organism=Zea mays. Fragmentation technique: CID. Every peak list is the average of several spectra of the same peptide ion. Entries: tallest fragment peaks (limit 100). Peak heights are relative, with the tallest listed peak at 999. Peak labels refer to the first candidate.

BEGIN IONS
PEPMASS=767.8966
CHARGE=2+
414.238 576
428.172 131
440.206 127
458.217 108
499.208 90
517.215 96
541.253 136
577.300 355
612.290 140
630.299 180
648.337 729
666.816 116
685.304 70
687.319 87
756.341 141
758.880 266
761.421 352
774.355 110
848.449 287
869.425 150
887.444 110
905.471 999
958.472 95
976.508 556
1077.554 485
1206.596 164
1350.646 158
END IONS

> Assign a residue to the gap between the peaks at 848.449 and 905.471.
Subtraction gives 57.022, which matches the residue mass of glycine (G) (57.021).

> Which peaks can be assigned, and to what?
mz,ion
905.471,y9
648.337,y6
414.238,y4
976.508,y10
1077.554,y11
577.300,y5
761.421,y7
848.449,y8
758.880,p-H2O²⁺
630.299,b7
1206.596,y12
1350.646,y14
869.425,b10-H2O
756.341,b9-H2O
612.290,b7-H2O
541.253,b6-H2O
440.206,b5-H2O
666.816,y14-H2O²⁺
774.355,b9
887.444,b10
458.217,b5
958.472,b11
687.319,b8

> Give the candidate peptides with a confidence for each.
- AIGSETAGSIAYPAAR - high, 99%

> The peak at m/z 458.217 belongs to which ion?
The identity of the m/z 458.217 peak is b5: the first 5 residues (AIGSE), charge 1+.

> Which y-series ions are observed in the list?
y4, y5, y6, y7, y8, y9, y10, y11, y12 and y14.

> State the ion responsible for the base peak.
Ion: y9. m/z: 905.471. Corresponds to the last 9 residues (GSIAYPAAR), charge 1+.